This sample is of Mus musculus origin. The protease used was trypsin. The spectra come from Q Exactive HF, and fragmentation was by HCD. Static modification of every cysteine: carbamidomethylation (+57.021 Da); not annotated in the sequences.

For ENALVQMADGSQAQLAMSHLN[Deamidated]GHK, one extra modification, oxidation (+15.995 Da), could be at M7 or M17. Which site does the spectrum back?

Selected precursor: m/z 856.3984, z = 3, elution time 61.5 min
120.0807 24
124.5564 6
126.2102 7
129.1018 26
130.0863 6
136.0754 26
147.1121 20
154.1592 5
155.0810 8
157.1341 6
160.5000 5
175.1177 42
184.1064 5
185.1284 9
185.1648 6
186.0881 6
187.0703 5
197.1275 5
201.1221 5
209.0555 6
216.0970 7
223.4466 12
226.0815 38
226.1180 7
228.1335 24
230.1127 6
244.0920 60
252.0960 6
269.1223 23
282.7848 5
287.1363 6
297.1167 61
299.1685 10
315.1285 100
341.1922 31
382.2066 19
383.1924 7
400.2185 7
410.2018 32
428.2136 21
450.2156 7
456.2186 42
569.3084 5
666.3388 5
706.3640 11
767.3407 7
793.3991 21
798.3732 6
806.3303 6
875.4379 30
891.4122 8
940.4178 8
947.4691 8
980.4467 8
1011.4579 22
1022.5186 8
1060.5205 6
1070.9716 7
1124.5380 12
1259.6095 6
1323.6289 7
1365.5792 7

M17 bears the modification, and the peptide is ENALVQMADGSQAQLAM[Oxidation]SHLN[Deamidated]GHK. y17++ at 891.4122, y9 at 1011.4579 and y10 at 1124.5380 will fit M17 but will not fit M7.

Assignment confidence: near certain, 99%
What each peak is:
- 129.1018: y1-H2O
- 130.0863: y1-NH3
- 147.1121: y1
- 157.1341: int. AL-CO
- 185.1284: int. AL
- 186.0881: int. NA
- 187.0703: int. AD
- 216.0970: a2
- 226.0815: b2-H2O
- 228.1335: int. VQ
- 244.0920: b2
- 287.1363: a3
- 297.1167: b3-H2O
- 299.1685: int. NAL
- 315.1285: b3
- 341.1922: y3
- 400.2185: a4
- 410.2018: b4-H2O
- 428.2136: b4
- 456.2186: y4
- 569.3084: y5
- 706.3640: y6
- 793.3991: y7
- 798.3732: y15++
- 891.4122: y17++
- 940.4178: y8
- 947.4691: y9-CH4SO
- 1011.4579: y9
- 1124.5380: y10
- 1323.6289: y12